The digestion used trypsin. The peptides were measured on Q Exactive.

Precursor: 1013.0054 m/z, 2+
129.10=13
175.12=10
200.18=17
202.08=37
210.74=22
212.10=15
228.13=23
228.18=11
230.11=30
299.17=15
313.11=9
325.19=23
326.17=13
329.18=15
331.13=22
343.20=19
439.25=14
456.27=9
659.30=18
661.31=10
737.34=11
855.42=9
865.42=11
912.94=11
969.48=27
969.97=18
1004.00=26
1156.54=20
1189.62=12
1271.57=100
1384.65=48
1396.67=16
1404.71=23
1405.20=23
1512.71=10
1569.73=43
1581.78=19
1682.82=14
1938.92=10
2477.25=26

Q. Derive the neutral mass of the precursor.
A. 2023.996 Da, where the mass equals 2 times (m/z − 1.00728).

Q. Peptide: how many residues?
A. It has 18 residues.

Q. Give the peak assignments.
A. y1 at 175.12 | y6 at 737.34 | y7 at 865.42 | y10 at 1156.54 | y11 at 1271.57 | y12 at 1384.65 | y13 at 1512.71 | y14 at 1569.73 | y15 at 1682.82 | b2 at 230.11 | b3 at 343.20 | b4 at 456.27 | b2-18 at 212.10 | b3-18 at 325.19 | b3-17 at 326.17 | b4-17 at 439.25 | parent-18(2+) at 1004.00 | LGQ internal at 299.17

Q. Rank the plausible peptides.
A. QTLLGQIN[+0.9840]GAYQSEQFAR - 0.99

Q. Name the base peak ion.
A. It is y11 at m/z 1271.57: the last 11 residues (NGAYQSEQFAR), charge 1+.

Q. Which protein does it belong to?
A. Putative NAD(P)H nitroreductase YodC (yodC, P81102), residues 109 to 126.

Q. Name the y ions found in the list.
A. y1, y6, y7, y10, y11, y12, y13, y14 and y15.

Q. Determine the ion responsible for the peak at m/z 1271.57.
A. That's y11 at m/z 1271.57, in other words the last 11 residues (NGAYQSEQFAR), charge 1+.